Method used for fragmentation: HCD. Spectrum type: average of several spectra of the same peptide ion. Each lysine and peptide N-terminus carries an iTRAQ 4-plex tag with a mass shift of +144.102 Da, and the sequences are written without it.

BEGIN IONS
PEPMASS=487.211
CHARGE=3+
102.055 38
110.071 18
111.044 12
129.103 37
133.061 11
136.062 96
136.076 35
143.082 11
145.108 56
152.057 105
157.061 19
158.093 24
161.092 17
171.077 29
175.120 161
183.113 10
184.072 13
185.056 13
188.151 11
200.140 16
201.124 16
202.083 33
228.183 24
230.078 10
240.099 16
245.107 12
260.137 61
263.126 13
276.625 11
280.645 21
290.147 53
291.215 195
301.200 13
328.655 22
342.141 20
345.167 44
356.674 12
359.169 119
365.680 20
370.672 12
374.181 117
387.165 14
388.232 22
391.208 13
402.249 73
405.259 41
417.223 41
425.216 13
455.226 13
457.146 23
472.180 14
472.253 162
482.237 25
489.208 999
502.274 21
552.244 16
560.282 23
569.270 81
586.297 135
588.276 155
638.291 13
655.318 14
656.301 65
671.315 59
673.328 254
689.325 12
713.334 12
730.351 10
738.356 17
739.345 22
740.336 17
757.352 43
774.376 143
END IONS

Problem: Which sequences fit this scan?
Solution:
1. DNDVTSNLS[Phospho]DR: 99%

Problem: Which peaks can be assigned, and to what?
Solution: 145.11 [whole tag], 158.09 [y1-NH3], 175.12 [y1], 183.11 [int. VT-H2O], 184.07 [int. SN-H2O], 201.12 [int. VT], 202.08 [int. SN], 230.08 [int. ND], 260.14 [b1], 290.15 [y2], 359.17 [y3-H3PO4], 374.18 [b2], 457.15 [y3], 472.18 [b3-NH3], 472.25 [y4-H3PO4], 489.21 [b3], 560.28 [a4], 586.30 [y5-H3PO4], 588.28 [b4], 671.32 [b5-H2O], 673.33 [y6-H3PO4], 689.33 [b5], 774.38 [y7-H3PO4]

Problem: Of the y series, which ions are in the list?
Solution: y1, y2 and y3.

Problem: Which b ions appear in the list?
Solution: b1, b2, b3, b4 and b5.

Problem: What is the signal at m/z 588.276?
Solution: Assignment for m/z 588.276: b4, i.e. the first 4 residues (DNDV), charge 1+.